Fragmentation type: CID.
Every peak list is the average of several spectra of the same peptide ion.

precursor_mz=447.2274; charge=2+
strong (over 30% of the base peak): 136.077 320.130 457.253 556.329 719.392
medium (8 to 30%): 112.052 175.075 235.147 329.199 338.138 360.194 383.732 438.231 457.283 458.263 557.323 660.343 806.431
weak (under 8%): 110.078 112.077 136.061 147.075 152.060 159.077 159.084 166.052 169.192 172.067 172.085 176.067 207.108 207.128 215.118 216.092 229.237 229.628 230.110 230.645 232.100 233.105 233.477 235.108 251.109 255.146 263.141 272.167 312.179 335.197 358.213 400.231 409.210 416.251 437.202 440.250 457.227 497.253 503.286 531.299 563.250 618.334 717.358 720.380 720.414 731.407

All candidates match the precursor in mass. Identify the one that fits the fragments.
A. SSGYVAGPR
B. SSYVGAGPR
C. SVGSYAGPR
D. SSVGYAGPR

B - SSYVGAGPR. Matched b and y ions by option: 8 for A, 11 for B, 4 for C and 7 for D.

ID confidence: 0.99
Peaks accounted for:
m/z 136.077: imm Y
m/z 147.075: a2
m/z 175.075: b2
m/z 235.147: internal YV-CO
m/z 251.109: internal SY
m/z 255.146: y2-NH3
m/z 263.141: internal YV
m/z 272.167: y2
m/z 312.179: y3-NH3
m/z 320.130: b3-H2O
m/z 329.199: y3
m/z 338.138: b3
m/z 360.194: y7 2+
m/z 400.231: y4
m/z 409.210: a4
m/z 437.202: b4
m/z 438.231: p-H2O 2+
m/z 457.253: y5
m/z 458.263: y5 13C
m/z 556.329: y6
m/z 557.323: y6 13C
m/z 719.392: y7
m/z 806.431: y8